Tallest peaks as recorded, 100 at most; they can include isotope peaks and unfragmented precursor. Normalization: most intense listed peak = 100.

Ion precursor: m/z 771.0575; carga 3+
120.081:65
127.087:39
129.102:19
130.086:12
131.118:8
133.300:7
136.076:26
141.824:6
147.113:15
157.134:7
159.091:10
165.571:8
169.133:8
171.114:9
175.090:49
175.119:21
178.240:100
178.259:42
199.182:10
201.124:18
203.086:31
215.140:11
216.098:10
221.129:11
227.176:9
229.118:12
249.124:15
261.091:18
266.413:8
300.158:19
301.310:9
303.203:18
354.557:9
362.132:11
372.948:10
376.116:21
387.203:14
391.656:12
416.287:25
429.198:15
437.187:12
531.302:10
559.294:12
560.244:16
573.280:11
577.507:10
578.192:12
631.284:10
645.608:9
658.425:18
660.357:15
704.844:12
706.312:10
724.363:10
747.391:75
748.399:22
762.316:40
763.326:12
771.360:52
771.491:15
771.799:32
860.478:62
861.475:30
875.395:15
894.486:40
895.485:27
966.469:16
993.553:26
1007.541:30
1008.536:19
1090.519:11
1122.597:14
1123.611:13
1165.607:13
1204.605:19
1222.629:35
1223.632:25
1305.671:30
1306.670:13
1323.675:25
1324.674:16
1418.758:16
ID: AMMEDIAILTGGTFLSEDLGVK
Reliability: 0.99
Theoretical neutral mass: 2310.1487 Da | Precursor mass error: +0.8 ppm | Explained intensity: 56% | Backbone bonds with an ion: 14 of 21 | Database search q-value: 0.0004 | Residues whose order the peaks leave open: A1-M2, M3-D5, I6-A7, G12-T13, E17-D18, G20-V21
Fragment matches:
mz,ion
120.081,imm. F
129.102,y1-18
130.086,y1-17
147.113,y1
171.114,int(LG)
175.090,a2
199.182,int(IL-28)
201.124,int(LS)
203.086,b2
215.140,int(LT)
216.098,int(TGG)
221.129,int(TF-28)
227.176,int(IL)
229.118,int(DI)
249.124,int(TF)
261.091,int(ME)
300.158,int(DIA)
303.203,y3
376.116,int(MED)
416.287,y4
429.198,int(EDIA)
578.192,b5
660.357,y6
747.391,y7
748.399,y7 13C
762.316,b7
763.326,b7 13C
860.478,y8
861.475,y8 13C
875.395,b8
1007.541,y9
1008.536,y9 13C
1165.607,y11
1204.605,y12-18
1222.629,y12
1223.632,y12 13C
1305.671,y13-18
1306.670,y13-18 13C
1323.675,y13
1324.674,y13 13C
1418.758,y14-18

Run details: The sample was obtained from Moorella thermoacetica ATCC 39073. Protease used: trypsin. Spectra from Orbitrap Fusion Lumos, fragmentation method HCD.